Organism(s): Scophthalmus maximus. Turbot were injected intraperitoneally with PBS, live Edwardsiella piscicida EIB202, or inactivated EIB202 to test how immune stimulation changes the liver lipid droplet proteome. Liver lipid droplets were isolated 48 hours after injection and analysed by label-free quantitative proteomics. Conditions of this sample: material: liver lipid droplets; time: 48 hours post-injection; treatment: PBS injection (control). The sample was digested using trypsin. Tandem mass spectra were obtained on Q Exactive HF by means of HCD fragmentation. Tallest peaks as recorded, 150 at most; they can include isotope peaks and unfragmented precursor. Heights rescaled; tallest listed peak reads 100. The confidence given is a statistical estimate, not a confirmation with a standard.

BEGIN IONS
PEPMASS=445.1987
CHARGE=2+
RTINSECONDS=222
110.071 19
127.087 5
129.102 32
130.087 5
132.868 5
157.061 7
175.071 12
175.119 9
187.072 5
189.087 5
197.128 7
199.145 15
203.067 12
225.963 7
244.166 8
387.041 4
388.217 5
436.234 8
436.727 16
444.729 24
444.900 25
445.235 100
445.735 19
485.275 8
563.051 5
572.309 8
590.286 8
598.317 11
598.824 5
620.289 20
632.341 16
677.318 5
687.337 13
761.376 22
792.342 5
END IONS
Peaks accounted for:
  129.102 y1-H2O
  130.087 y1-NH3
  175.071 a2
  203.067 b2
  244.166 y2
  388.217 y4
  485.275 y5
  572.309 y6
  687.337 y7
Candidate: SDDSPGSPK (almost certain, 99%)
Formula: C35H56N10O17 | Precursor mass error: +0.4 ppm | Matched intensity: 21% | Bond coverage: 5 of 8 | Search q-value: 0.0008 | Order not fixed by the main ion series: S1-D2, G6-S7, P8-K9